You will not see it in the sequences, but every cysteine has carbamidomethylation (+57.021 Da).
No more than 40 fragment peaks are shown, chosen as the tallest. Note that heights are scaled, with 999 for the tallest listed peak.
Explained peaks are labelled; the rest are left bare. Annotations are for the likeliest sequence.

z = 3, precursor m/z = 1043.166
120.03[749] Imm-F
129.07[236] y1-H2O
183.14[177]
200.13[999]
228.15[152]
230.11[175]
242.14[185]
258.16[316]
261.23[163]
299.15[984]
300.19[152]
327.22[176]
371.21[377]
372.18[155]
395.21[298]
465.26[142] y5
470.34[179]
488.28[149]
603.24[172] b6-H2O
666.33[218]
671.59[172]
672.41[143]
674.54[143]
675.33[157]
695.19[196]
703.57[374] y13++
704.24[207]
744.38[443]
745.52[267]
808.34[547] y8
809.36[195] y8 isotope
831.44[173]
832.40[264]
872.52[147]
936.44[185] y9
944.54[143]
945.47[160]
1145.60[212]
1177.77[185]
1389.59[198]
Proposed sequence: FADSEASFHDAVAAVGFPCIVKPVM[Oxidation]SSSGK
Certainty: low
Not ruled out: none
Measured neutral mass: 3126.476 Da

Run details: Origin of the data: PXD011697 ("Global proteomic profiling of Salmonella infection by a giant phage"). Sample details: organism: Salmonella enterica serovar Typhimurium; material: cells; medium: M9CA medium with glucose. The protein sample was treated with trypsin for digestion. Note that the instrument was Orbitrap Fusion Lumos. The fragment scans are low resolution (about ±0.5 m/z).